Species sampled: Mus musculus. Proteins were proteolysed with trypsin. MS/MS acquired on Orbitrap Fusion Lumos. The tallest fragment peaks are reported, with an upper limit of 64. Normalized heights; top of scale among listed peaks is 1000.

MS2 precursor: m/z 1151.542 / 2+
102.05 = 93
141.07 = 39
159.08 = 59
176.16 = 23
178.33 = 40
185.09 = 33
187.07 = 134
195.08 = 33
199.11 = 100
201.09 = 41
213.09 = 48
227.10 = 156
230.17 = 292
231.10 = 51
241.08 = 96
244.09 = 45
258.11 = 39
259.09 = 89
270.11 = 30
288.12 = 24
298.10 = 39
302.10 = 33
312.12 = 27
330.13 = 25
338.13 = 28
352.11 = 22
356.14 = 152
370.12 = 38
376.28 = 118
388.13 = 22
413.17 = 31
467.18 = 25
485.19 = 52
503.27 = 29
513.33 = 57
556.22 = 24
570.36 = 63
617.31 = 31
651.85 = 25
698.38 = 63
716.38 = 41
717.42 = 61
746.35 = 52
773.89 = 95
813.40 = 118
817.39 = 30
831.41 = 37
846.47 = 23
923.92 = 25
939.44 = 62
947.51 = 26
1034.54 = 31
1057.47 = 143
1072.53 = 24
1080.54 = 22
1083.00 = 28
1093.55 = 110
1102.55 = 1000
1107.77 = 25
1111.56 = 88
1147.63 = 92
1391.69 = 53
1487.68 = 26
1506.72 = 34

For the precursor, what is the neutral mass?
The calculation (m/z − 1.00728) × 2 returns 2301.069 Da.

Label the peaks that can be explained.
| m/z | ion |
|---|---|
| 1102.55 | prec-H3PO4^2 |
| 230.17 | whole tag |
| 1057.47 | b8-H3PO4 |
| 813.40 | b6-H3PO4 |
| 376.28 | y1 |
| 102.05 | Imm-E |
| 1147.63 | y8 |
| 698.38 | b5-H3PO4 |
| 570.36 | y3 |
| 717.42 | y4 |
| 513.33 | y2 |
| 1391.69 | y10 |
| 231.10 | internal-TE |
| 213.09 | internal-TE-H2O |
| 1506.72 | y11 |
| 1034.54 | y7 |
| 1487.68 | b12-H3PO4 |
| 947.51 | y6 |
| 846.47 | y5 |

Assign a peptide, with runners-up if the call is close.
(+229.16)-AS(+79.97)RGDDEDISTEFGHK(+229.16) 99%